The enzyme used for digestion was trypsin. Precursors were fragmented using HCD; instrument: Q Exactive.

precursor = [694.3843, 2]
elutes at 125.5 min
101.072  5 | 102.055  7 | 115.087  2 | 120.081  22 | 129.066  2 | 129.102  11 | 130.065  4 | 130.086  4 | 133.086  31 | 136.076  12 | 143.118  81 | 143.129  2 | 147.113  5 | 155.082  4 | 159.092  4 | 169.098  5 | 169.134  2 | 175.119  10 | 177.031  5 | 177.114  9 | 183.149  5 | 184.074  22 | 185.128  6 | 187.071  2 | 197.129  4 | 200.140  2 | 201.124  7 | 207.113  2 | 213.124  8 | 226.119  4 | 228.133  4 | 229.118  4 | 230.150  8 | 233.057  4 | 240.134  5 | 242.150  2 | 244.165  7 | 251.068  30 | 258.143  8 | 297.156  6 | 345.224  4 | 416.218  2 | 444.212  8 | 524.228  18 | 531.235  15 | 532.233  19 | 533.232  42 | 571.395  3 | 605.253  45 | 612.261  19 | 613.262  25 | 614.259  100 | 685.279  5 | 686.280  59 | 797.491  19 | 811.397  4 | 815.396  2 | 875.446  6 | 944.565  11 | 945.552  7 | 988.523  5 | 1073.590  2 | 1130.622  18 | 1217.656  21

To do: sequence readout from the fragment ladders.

Precursor (2+) at m/z 694.3843: neutral mass 1386.754 Da.

y ions: C-terminus first, starting mass water plus a proton (19.018):
y1 175.119: +156.101 = R
y3 345.224: +170.105 = a mass that would fit A + V, or G + L/I
y5 571.395: +226.171 = possibly L/I + L/I
y7 797.491: +226.096 = a mass that would fit E + P
y8 944.565: +147.074 = F
y9 1073.590: +129.025 = E
y10 1130.622: +57.032 = G
y11 1217.656: +87.034 = S
Between the last y ion and the whole peptide (MH+): 170.11 = L/I with the terminal +57.02

b-ion ladder, read starting at the N-terminus, from a single proton (1.007):
b2 258.143: +257.136 = a mass that would fit A + W, or E + K, or R + T
b ion 444.212: +186.069 = a mass that would fit W, or A + D, or E + G

That gives [Carbamidomethyl]-LSGEF<226.096><226.171><170.105>R; these steps do not settle the rest. I and L are not distinguished.

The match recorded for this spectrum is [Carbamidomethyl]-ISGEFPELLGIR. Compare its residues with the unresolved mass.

- PE: calculated 226.095, observed 226.096
- LL: calculated 226.168, observed 226.171
- GI: calculated 170.106, observed 170.105
Whole peptide: calculated 1386.751 Da, measured 1386.754.

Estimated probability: 0.85
Annotation: a1 143.118, imm F 120.081, y11 1217.656, y7 797.491, y10 1130.622, y8 944.565, y1 175.119, b2 258.143, a2 230.150, b4 444.212, imm E 102.055, b3-H2O 297.156, b2-H2O 240.134, y3 345.224, y5 571.395, y9 1073.590, a4 416.218